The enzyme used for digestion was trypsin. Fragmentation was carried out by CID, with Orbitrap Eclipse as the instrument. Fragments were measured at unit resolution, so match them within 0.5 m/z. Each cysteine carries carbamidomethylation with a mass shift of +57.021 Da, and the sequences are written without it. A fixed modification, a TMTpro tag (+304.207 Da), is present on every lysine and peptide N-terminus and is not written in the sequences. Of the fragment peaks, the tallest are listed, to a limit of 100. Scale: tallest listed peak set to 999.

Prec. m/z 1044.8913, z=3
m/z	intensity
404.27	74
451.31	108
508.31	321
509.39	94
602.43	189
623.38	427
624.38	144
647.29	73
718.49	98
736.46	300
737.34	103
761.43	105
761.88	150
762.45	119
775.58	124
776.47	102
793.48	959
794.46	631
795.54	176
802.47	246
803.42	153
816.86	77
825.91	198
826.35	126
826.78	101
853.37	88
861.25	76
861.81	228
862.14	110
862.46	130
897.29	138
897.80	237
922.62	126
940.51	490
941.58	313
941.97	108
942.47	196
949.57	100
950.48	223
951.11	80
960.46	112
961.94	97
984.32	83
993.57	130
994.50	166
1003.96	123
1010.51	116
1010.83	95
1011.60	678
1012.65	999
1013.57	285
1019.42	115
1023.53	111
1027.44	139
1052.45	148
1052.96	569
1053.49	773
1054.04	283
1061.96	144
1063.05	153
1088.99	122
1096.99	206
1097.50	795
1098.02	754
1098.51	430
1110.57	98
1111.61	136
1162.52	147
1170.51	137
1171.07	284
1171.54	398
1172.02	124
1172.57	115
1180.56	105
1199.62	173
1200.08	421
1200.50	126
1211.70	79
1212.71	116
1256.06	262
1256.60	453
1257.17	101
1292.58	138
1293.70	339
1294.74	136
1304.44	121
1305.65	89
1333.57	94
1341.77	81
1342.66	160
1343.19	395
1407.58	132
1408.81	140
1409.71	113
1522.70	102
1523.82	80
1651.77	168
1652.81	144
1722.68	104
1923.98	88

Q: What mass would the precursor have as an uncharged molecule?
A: Taking the proton mass 1.00728 off the m/z and then multiplying by 3 gives 3131.652 Da.

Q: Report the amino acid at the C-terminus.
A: K (lysine).

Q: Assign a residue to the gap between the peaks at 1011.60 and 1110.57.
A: The spacing comes out at 98.97. That corresponds to valine (V), residue mass 99.07.

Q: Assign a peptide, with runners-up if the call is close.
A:
  VVVTVFDDIDGGEAAETVAFGLDGK [99%]

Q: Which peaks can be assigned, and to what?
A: y1 +K = 451.31; y2 +G = 508.31; y3 +D = 623.38; y4 +L = 736.46; y5 +G = 793.48; y6 +F = 940.51; y7 +A = 1011.60; y8 +V = 1110.57; y9 +T = 1211.70; b1 +V = 404.27; b3 +VV = 602.43; b5 +TV = 802.47; b6 +F = 949.57; b9(2+) +DDI = 647.29; b12(2+) +DGG = 761.88; b14(2+) +EA = 861.25; b15(2+) +A = 897.29; b19(2+) = 1097.50; b20(2+) +F = 1171.07; b24(2+) = 1341.77; y4-18 = 718.49; y7-18 = 993.57; b13-18(2+) = 816.86; b13(2+) or y14-18(2+) = 825.91; y2 M+1 = 509.39; y3 M+1 = 624.38; y4 M+1 = 737.34; y5 M+1 = 794.46; b5 M+1 = 803.42; y6 M+1 = 941.58

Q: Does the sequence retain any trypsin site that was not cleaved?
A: No.

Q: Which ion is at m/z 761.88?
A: The ion observed at m/z 761.88 is b12(2+). It represents the first 12 residues (VVVTVFDDIDGG), charge 2+.

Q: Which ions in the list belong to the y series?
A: y1, y2, y3, y4, y5, y6, y7, y8 and y9.

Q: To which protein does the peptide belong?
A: Histone protein Lsr2 (KY5_3897, A0A291QBT4), residues 5 to 29.